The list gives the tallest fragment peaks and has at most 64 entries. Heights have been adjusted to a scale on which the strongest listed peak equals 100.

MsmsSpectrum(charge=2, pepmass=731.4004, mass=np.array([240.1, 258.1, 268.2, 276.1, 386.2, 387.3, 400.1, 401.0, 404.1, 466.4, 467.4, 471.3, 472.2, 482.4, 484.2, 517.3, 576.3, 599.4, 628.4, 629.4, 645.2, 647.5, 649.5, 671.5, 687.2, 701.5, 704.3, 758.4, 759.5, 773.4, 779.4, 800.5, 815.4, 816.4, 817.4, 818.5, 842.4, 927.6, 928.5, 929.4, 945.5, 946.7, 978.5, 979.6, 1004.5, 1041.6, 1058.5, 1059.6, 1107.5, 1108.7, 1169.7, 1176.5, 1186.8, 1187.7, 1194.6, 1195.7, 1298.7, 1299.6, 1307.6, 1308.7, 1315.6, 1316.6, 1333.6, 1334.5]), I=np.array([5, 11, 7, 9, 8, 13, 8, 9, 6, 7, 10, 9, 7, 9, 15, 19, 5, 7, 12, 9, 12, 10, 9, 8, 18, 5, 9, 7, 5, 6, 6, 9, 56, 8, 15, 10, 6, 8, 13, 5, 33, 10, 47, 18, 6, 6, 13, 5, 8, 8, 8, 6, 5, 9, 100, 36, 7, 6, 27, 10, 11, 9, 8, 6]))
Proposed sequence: (+26.02)-KLSEYGLQLQEK (70%)
Explained peaks:
1194.6: y(10)
815.4: y(7)
978.5: y(8)
1195.7: y(10) 13C
945.5: b(8)
1307.6: y(11)
517.3: y(4)
979.6: y(8) 13C
687.2: b(6)-NH3
484.2: b(4)
817.4: b(7)
1058.5: b(9)
928.5: b(8)-NH3
645.2: y(5)
258.1: y(2)-H2O
1315.6: b(11)
946.7: b(8) 13C
647.5: b(5)
1308.7: y(11) 13C
704.3: b(6)
800.5: b(7)-NH3
276.1: y(2)
1316.6: b(11) 13C
816.4: y(7) 13C
1107.5: y(9)
386.2: y(3)-H2O
758.4: y(6)
268.2: b(2)
1298.7: b(11)-NH3
404.1: y(3)
1041.6: b(9)-NH3
1176.5: y(10)-H2O
1299.6: b(11)-NH3 13C
240.1: a(2)
1186.8: b(10)
929.4: b(8)-NH3 13C
1059.6: b(9) 13C

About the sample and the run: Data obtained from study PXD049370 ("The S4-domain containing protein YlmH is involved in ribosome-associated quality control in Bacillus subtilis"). Organism: Bacillus subtilis subsp. subtilis str. 168. Peptides were generated by digestion with trypsin. The measurements were made on Q Exactive Plus. Fragment m/z values are accurate only to about 0.5.